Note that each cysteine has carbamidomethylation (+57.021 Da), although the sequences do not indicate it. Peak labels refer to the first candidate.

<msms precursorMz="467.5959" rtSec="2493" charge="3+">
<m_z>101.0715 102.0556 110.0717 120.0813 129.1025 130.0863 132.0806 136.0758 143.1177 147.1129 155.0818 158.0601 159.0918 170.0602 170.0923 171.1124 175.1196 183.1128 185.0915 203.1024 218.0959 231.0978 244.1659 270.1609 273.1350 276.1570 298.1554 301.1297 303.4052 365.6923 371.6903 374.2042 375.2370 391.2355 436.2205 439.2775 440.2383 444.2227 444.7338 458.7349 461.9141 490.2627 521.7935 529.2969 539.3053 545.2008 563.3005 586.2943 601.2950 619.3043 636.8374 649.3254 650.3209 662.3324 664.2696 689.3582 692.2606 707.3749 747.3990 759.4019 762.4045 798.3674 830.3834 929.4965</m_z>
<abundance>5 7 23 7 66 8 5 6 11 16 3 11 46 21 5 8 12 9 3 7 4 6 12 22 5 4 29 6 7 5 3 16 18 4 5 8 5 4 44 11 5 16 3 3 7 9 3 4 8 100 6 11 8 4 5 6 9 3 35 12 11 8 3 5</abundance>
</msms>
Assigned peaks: y1 (147.1129) | y2 (276.1570) | y3++ (203.1024) | y5 (662.3324) | y8 (929.4965) | y9++ (521.7935) | y11++ (636.8374) | b5 (529.2969) | y1-H2O (129.1025) | y1-NH3 (130.0863) | p-NH3+++ (461.9141) | imm(E) (102.0556)
Hits:
#1 KTELGPLKEEEK	probable
Formula: C61H105N15O22 | Intensity explained: 17% | Protein: Teashirt homolog 2 (TSHZ2, Q9NRE2) | Position in protein: 645-656 | Organism: Homo sapiens | Observed mass: 1399.766 Da | Residues the ladder does not order: T2-E3, P6-L7, K8-E9

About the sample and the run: The material is from Homo sapiens. Recorded for this sample: material: anti-Flag immunoprecipitate from whole-cell lysate; extract: Flag affinity pull-down, SDS-PAGE gel bands. Proteolytic enzyme: trypsin. Fragmentation was carried out by HCD, with Q Exactive HF as the instrument.